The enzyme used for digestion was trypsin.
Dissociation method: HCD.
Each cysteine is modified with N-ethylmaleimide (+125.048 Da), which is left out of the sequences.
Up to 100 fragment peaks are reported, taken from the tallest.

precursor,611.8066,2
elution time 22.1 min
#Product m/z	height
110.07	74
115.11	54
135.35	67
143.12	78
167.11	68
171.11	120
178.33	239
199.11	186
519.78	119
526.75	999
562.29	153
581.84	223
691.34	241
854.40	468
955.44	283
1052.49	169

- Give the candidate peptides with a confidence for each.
  VAPTYESAQTR (99%)

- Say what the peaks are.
  y9++ 526.75; y7 854.40; y8 955.44; y6 691.34; internal PT 199.11; y9 1052.49; y5 562.29; b2 171.11; a2 143.12

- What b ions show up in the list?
  b2.

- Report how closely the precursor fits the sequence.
  Error in ppm: -0.3 (calculated m/z 611.8068).

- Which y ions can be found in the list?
  y5, y6, y7, y8 and y9.